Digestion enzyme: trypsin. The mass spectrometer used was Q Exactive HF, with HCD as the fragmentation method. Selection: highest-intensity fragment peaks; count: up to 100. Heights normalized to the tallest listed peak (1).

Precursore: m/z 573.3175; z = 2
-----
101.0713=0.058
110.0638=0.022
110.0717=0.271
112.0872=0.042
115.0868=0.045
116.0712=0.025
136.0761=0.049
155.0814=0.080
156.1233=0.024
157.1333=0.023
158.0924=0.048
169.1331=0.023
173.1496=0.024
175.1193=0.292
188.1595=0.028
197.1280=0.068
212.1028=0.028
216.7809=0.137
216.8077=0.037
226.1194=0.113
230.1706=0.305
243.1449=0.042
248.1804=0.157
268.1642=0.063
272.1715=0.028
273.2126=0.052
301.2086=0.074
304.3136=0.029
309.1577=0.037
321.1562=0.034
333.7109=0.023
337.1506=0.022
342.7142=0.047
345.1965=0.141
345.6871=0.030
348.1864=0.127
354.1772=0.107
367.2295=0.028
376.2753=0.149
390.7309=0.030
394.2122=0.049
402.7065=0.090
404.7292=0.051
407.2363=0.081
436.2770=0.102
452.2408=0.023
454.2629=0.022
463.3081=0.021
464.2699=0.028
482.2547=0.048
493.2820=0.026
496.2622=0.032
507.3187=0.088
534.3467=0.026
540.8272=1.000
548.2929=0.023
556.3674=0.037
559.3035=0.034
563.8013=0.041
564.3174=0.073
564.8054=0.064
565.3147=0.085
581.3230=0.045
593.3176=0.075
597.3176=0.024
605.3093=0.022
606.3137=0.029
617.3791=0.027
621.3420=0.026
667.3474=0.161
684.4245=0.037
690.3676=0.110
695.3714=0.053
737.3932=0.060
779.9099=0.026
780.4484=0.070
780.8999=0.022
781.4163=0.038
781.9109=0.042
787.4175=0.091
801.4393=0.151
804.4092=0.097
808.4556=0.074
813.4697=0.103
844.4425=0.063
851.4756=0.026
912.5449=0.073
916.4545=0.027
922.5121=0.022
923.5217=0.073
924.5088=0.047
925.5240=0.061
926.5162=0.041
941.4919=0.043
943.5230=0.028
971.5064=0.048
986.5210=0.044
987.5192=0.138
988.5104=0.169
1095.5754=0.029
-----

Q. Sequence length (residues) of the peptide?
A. Its length is 7 residues.

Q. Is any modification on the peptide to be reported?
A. Yes. Modification entry: a TMT 6/10/11-plex tag on the N-terminus and deamidation on N1.

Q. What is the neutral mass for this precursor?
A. 1144.620 Da, from (m/z − 1.00728) × 2.

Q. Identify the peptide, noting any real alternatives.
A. (+229.16)-N(+0.98)HVNLYR (prob. 98%)

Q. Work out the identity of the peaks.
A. 230.1706 is intact tag | 175.1193 is y(1) | 110.0717 is immonium H | 801.4393 is y(6) | 345.1965 is b(1) | 348.1864 is b(4)^2 | 565.3147 is y(4) | 808.4556 is b(5) | 564.3174 is precursor-H2O^2 | 564.8054 is precursor-NH3^2 | 695.3714 is b(4) | 404.7292 is b(5)^2 | 136.0761 is immonium Y | 482.2547 is b(2) | 971.5064 is b(6) | 158.0924 is y(1)-NH3 | 581.3230 is b(3) | 112.0872 is immonium R-NH3 | 321.1562 is y(2)-NH3 | 943.5230 is a(6) | 454.2629 is a(2)